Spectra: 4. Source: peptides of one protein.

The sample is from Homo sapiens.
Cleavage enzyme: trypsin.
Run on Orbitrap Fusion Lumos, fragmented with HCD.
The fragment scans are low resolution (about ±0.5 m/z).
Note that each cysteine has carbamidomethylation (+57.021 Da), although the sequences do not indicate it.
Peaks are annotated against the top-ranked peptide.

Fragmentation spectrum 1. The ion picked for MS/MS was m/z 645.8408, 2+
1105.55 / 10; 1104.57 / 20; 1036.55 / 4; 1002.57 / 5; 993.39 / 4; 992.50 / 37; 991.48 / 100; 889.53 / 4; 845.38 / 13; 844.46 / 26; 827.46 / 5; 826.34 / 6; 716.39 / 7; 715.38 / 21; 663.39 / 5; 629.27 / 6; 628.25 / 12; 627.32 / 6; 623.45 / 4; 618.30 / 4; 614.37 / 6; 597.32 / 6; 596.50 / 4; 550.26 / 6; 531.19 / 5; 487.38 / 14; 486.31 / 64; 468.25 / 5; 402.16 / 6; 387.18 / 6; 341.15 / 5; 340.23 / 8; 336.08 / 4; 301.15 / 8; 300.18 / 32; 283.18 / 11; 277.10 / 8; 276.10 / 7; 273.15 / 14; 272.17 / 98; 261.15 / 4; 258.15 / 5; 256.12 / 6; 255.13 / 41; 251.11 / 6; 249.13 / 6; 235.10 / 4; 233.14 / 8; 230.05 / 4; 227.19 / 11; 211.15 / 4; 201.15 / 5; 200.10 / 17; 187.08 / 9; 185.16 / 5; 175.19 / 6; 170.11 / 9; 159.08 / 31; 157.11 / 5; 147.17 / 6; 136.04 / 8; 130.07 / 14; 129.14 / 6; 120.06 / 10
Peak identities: 147.17: y1 +K; 276.10: y2 +E; 486.31: y4 +PL; 614.37: y5 +Q; 715.38: y6 +T; 844.46: y7 +E; 991.48: y8 +F; 1104.57: y9 +L; 300.18: b2 +WL; 129.14: y1-H2O; 130.07: y1-NH3; 258.15: y2-H2O; 468.25: y4-H2O; 597.32: y5-NH3; 826.34: y7-H2O; 283.18: b2-NH3; 272.17: a2; 120.06: imm. F; 487.38: y4 M+1; 716.39: y6 M+1; 845.38: y7 M+1; 992.50: y8 M+1; 1105.55: y9 M+1
Candidate sequences:
1) WLFETQPLEK (high)

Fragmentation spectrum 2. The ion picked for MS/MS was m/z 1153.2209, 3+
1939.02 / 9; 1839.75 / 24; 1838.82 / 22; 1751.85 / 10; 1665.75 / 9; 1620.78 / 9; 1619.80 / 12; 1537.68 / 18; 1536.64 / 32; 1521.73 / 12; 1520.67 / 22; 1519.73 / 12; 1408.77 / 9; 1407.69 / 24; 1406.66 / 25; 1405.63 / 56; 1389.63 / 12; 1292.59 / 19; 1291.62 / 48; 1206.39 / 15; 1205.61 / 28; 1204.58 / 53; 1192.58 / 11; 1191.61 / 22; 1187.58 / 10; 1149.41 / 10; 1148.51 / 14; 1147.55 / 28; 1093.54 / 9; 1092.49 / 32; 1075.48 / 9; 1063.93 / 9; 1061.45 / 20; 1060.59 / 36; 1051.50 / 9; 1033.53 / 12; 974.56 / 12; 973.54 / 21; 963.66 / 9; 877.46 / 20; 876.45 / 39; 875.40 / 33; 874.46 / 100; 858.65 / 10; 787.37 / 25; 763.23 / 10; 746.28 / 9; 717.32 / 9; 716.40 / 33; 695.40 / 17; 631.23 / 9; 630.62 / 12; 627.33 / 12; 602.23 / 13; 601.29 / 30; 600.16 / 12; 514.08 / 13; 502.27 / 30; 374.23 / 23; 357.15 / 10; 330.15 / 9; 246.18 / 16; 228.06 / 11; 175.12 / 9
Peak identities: 175.12: y1 +R; 246.18: y2 +A; 374.23: y3 +Q; 502.27: y4 +Q; 601.29: y5 +V; 716.40: y6 +D; 787.37: y7 +A; 874.46: y8 +S; 973.54: y9 +V; 1060.59: y10 +S; 1147.55: y11 +S; 1204.58: y12 +G; 1291.62: y13 +S; 1405.63: y14 +N; 1536.64: y15 +M; 1751.85: y17 +SQ; 1838.82: y18 +S; 228.06: b2 +NL; 357.15: b3 +E; 600.16: b5 +KD; 763.23: b6 +Y; 1092.49: b9 +ISE; 1191.61: b10 +V; 1520.67: b13 +SEI; 1619.80: b14 +V; 1187.58: y12-NH3; 1519.73: y15-NH3; 746.28: b6-NH3; 1389.63: b12-H2O; 876.45: b7 or y17++; 602.23: y5 M+1; 717.32: y6 M+1; 875.40: y8 M+1; 974.56: y9 M+1; 1061.45: y10 M+1; 1093.54: b9 M+1; 1148.51: y11 M+1; 1192.58: b10 M+1; 1205.61: y12 M+1; 1406.66: y14 M+1; 1521.73: b13 M+1; 1537.68: y15 M+1; 1620.78: b14 M+1; 1839.75: y18 M+1
Candidate sequences:
1) NLEKDYISEVSEIVSSQMNSGSSVSADVQQAR (high)

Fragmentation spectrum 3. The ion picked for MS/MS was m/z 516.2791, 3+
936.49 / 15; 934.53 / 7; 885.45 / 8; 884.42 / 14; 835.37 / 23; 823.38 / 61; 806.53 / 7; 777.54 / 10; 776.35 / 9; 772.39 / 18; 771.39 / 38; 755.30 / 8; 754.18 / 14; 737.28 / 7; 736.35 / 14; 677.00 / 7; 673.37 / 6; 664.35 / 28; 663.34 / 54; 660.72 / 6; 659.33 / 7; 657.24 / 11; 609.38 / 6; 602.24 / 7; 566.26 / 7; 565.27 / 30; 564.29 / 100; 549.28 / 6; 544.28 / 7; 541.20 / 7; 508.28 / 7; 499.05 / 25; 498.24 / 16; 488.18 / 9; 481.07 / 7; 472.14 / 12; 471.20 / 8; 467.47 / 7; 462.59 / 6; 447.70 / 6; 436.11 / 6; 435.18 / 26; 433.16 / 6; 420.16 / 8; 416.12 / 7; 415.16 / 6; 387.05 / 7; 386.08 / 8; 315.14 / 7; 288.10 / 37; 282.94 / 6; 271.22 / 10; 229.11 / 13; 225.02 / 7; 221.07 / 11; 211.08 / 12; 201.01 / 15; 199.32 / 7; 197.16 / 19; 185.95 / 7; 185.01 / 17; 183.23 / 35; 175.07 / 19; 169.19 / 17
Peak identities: 175.07: y1 +R; 435.18: y3 +FL; 564.29: y4 +E; 663.34: y5 +V; 776.35: y6 +I; 416.12: b4; 544.28: b6 +GA; 657.24: b7 +L; 771.39: b8 +N; 386.08: b8++; 884.42: b9 +I; 271.22: y2-NH3; 288.10: b3 or y2; 436.11: y3 M+1; 565.27: y4 M+1; 664.35: y5 M+1; 772.39: b8 M+1; 885.45: b9 M+1
Candidate sequences:
1) DDGKGALNIVEFLR (high)

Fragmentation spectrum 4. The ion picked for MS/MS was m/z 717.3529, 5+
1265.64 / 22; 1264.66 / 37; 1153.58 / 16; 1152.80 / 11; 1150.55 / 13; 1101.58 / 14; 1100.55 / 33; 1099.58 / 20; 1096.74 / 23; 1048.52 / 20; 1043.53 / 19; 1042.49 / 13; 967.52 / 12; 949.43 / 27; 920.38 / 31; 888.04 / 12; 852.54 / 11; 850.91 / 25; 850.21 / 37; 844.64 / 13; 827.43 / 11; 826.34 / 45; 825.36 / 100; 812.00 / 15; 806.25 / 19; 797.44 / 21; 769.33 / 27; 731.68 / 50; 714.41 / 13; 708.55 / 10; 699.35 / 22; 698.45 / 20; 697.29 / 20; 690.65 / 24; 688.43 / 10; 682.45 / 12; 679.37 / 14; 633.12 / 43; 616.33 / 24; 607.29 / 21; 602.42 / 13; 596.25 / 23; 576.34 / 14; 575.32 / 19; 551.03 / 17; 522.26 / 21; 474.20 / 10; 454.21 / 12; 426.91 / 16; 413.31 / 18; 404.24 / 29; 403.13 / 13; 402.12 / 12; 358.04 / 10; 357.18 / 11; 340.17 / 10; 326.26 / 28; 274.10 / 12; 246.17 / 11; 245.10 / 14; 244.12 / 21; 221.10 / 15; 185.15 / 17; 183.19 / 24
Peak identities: 474.20: y5; 602.42: y6 +Q; 852.54: y8 +HI; 426.91: y8++; 967.52: y9 +D; 1264.66: y12 +PSI; 633.12: y12++; 1096.74: y20++; 731.68: y20+++; 769.33: y21+++ +I; 850.21: y23+++ +DQ; 888.04: y24+++ +L; 920.38: y25+++ +P; 596.25: b4; 697.29: b5 +T; 825.36: b6 +Q; 413.31: b6++; 1150.55: b9 +PLD; 949.43: y9-H2O; 679.37: b5-H2O; 698.45: y13++ or y7-NH3; 812.00: y15++ or y22+++; 826.34: b6 M+1; 1265.64: y12 M+1
Candidate sequences:
1) YRFETQPLDQISEESHNIMPSIDHIQGGNVK (high)

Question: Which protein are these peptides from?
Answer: Xin actin-binding repeat-containing protein 2 (XIRP2, A4UGR9).